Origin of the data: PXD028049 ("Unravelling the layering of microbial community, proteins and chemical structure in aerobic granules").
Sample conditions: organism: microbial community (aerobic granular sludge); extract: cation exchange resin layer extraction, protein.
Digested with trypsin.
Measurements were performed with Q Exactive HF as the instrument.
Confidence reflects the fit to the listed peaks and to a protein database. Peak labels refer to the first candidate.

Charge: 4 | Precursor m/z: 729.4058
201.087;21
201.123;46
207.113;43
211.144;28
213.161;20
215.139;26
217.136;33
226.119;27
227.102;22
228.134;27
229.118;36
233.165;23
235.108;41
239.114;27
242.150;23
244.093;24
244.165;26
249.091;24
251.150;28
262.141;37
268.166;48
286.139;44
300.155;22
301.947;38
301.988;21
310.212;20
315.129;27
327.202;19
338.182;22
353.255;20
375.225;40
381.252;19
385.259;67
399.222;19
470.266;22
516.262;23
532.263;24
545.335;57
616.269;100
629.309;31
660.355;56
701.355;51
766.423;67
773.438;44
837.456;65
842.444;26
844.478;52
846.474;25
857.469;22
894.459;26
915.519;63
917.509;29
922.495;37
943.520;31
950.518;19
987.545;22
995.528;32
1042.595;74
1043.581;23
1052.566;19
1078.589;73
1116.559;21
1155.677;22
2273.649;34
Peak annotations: [(766.423, "y7"), (837.456, "y8 +A"), (1078.589, "y11 +GAI"), (987.545, "y20++"), (268.166, "b3 +APV"), (381.252, "b4 +I"), (842.444, "b8"), (943.520, "y19-NH3++"), (995.528, "b10-NH3"), (353.255, "a4")]
Proposed peptides:
* APVIFANEVATGLFGHLVGAIAGGSVYRK	fairly confident, 90%
Molecular formula: C135H212N36O36
Calculated monoisotopic mass: 2913.5865 Da
Error: +2.6 ppm
Explained intensity: 18%
Cleavages seen: 7 of 28
Order not shown by the fragments: A1-V3, F5-E8, A10-V18, G19-I21, G23-K29